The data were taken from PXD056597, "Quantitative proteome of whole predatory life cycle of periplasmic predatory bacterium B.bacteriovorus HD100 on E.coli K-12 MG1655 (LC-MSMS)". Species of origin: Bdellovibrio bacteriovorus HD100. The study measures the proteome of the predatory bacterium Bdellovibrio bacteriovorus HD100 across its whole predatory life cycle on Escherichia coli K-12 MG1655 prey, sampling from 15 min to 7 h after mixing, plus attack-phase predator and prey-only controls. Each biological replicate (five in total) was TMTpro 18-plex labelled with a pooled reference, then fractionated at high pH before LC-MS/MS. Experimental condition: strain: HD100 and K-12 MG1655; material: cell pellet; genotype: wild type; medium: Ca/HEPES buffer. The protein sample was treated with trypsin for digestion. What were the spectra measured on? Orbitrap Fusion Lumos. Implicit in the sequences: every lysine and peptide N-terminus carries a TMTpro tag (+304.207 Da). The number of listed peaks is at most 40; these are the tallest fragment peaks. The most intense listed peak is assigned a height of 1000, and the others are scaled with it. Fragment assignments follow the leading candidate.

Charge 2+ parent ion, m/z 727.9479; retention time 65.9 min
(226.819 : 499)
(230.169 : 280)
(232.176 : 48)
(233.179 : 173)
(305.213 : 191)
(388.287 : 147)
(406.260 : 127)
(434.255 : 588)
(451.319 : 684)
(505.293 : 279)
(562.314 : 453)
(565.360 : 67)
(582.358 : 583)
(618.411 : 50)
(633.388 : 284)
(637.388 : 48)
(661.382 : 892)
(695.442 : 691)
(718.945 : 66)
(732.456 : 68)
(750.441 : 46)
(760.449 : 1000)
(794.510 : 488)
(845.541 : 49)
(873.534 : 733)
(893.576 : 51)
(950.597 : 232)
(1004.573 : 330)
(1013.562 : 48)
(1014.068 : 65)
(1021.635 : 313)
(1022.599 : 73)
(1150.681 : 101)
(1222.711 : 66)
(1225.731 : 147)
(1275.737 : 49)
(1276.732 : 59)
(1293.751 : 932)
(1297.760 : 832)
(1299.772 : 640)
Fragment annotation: y1 = 451.32; y2 = 582.36; y3 = 695.44; y4 = 794.51; y5 = 893.58; y6 = 950.60; y7 = 1021.64; b1 = 434.26; b2 = 505.29; b3 = 562.31; b4 = 661.38; b5 = 760.45; b6 = 873.53; b7 = 1004.57; a1 = 406.26; a4 = 633.39; a5 = 732.46; a6 = 845.54; p-18^2 = 718.95; tag ion = 305.21
Best candidate: EAGVVLMK (high, 99%)
Formula: C53[13C]14H117N11[15N]4O17S | Calculated monoisotopic mass: 1453.8824 Da | Explained intensity: 65% | Protein's organism: Bdellovibrio bacteriovorus | Precursor neutral mass: 1453.881 Da